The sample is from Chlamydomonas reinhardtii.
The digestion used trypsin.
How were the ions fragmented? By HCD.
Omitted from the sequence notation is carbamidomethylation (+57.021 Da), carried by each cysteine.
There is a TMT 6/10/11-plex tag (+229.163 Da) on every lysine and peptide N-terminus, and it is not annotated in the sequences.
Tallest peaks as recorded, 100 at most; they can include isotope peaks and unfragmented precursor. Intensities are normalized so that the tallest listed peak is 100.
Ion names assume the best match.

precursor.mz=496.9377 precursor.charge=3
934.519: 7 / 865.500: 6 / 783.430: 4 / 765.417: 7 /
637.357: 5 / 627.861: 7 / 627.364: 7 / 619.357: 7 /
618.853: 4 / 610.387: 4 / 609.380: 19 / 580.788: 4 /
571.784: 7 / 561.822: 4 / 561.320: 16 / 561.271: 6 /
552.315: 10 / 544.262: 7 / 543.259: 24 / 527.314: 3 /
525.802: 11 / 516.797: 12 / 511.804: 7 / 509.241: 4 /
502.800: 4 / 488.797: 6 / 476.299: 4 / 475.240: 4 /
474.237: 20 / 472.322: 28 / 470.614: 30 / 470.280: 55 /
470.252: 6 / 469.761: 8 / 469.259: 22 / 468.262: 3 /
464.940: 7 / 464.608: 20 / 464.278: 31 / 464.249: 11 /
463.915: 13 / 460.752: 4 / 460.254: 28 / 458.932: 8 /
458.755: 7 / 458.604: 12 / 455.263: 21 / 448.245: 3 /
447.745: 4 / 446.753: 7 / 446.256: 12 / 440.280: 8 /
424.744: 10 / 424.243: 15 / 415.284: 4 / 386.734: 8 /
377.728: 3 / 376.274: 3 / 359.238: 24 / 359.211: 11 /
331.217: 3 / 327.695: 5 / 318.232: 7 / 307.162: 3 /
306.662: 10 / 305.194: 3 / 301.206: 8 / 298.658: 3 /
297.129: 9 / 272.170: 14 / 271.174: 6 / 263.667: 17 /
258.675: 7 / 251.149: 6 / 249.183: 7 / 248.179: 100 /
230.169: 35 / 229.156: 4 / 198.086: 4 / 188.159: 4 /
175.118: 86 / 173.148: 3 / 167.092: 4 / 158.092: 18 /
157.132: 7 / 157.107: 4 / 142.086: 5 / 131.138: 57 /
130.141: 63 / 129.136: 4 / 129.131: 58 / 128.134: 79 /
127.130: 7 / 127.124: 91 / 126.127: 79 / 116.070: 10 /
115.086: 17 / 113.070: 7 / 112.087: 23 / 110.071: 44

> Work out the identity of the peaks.
m/z 175.118: y1 +R
m/z 359.238: y3 +AI
m/z 472.322: y4 +L
m/z 609.380: y5 +H
m/z 305.194: y5²⁺
m/z 865.500: y7 +QQ
m/z 301.206: b1 +A
m/z 229.156: b2²⁺ +R
m/z 509.241: b6²⁺
m/z 157.107: y1-H2O
m/z 158.092: y1-NH3
m/z 271.174: y2-NH3
m/z 934.519: y8-H3PO4
m/z 440.280: b2-NH3
m/z 263.667: b3-H3PO4²⁺
m/z 327.695: b4-H3PO4²⁺
m/z 460.254: b6-H3PO4²⁺
m/z 516.797: b7-H3PO4²⁺
m/z 552.315: b8-H3PO4²⁺
m/z 464.278: parent-H3PO4³⁺
m/z 110.071: immonium H
m/z 112.087: immonium R-NH3
m/z 230.169: cleaved tag
m/z 126.127: tag reporter
m/z 127.124: tag reporter
m/z 127.130: tag reporter
m/z 128.134: tag reporter
m/z 129.131: tag reporter
m/z 129.136: tag reporter
m/z 130.141: tag reporter
m/z 131.138: tag reporter
m/z 460.752: b6-H3PO4²⁺ isotope
m/z 464.608: parent-H3PO4³⁺ isotope
m/z 464.940: parent-H3PO4³⁺ 2nd isotope
m/z 610.387: y5 isotope

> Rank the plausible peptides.
ARS(ph)QQHLAIR
Est. probability: 99%